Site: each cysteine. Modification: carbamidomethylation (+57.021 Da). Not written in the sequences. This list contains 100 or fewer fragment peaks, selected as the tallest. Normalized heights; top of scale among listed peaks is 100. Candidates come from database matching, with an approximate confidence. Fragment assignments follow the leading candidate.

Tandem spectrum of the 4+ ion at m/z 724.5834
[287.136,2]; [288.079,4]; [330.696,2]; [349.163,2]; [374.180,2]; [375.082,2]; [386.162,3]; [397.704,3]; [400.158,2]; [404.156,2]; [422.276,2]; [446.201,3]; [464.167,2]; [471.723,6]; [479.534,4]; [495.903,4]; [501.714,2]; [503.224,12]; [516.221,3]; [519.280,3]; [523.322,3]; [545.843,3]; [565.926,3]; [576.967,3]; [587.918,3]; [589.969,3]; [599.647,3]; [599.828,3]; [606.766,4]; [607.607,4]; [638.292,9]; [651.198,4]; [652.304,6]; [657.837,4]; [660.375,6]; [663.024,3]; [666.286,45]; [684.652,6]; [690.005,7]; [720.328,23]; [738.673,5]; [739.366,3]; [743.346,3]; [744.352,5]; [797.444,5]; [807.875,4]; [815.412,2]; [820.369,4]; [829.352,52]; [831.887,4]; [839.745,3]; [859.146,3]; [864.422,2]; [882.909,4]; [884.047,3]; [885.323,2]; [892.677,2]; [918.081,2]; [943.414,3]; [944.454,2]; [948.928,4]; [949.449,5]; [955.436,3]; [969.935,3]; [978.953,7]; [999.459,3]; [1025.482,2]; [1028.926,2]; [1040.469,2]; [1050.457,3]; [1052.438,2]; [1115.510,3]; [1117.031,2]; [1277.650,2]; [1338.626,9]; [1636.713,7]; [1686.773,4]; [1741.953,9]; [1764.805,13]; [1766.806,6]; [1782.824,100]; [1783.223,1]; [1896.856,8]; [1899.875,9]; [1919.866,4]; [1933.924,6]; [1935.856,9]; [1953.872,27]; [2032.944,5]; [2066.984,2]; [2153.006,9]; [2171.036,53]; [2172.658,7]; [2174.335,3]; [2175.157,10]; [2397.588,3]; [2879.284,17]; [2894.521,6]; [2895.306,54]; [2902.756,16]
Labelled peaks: [(422.276, "y3 +FKK"), (523.322, "y4 +T"), (660.375, "y5 +H"), (330.696, "y5^2+"), (797.444, "y6 +H"), (1338.626, "y11"), (743.346, "y12^2+ +F"), (495.903, "y12^3+"), (807.875, "y13^2+ +E"), (1782.824, "y15 +PA"), (1953.872, "y17 +GN"), (2066.984, "y18 +L"), (1115.510, "y19^2+ +Y"), (446.201, "b4"), (503.224, "b5 +G"), (666.286, "b6 +Y"), (829.352, "b7 +Y"), (999.459, "b9 +LG"), (1896.856, "b17"), (948.928, "b17^2+"), (1764.805, "y15-H2O"), (882.909, "y15-H2O^2+"), (1935.856, "y17-H2O"), (1025.482, "y18-NH3^2+"), (638.292, "a6"), (720.328, "parent-NH3^4+"), (2895.306, "parent")]
Call: QAT(-h2o)YGYYLGNPAEFHDSSDHHTFKK (toss-up); QATYGYYLGNPAE(-h2o)FHDSSDHHTFKK (long shot)
Same sequence; the site is what is uncertain.

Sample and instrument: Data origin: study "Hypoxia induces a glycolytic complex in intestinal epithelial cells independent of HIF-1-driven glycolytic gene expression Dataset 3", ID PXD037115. Sample: Homo sapiens. The study asks how hypoxia promotes glycolysis beyond HIF-1-driven transcription of glycolytic enzymes. Rate-limiting glycolytic enzymes were immunoprecipitated from Caco-2 intestinal epithelial cells kept in normoxia or hypoxia (1% O2), and their interactomes were analysed by mass spectrometry. The sample: strain: Caco-2; material: cells. Proteolysis was carried out with trypsin. The spectra were recorded on Q Exactive. Multiply charged fragments may be listed at their singly charged m/z, since the data were charge-deconvoluted.